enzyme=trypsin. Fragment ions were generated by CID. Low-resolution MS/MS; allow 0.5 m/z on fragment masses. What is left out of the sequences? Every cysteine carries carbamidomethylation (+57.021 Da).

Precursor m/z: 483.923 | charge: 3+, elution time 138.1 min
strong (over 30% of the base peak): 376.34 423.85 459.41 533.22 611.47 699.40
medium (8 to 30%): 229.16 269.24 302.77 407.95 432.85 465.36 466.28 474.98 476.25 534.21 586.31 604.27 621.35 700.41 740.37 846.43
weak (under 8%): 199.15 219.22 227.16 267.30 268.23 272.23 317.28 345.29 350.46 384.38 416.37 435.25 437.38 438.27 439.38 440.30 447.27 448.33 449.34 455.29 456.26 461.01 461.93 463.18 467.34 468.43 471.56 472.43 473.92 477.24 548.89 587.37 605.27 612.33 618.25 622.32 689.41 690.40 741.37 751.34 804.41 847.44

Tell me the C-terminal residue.
It is arginine (R).

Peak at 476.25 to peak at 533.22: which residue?
The residue matching the gap of 56.97 is glycine (G), residue mass 57.02.

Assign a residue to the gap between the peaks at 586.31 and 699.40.
It works out to 113.09, which fits leucine or isoleucine (L/I) (residue mass 113.08).

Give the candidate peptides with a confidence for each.
1. LDPFIIFAGGM(ox)PR (prob. 99%)

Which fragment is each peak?
* 229.16 = b2
* 272.23 = y2
* 302.77 = y6^2+
* 376.34 = y7^2+
* 423.85 = b7^2+
* 432.85 = y8^2+
* 459.41 = b8^2+
* 476.25 = y4
* 477.24 = y4 isotope
* 533.22 = y5
* 534.21 = y5 isotope
* 586.31 = b5
* 587.37 = b5 isotope
* 604.27 = y6
* 605.27 = y6 isotope
* 611.47 = y11^2+
* 699.40 = b6
* 700.41 = b6 isotope
* 751.34 = y7
* 846.43 = b7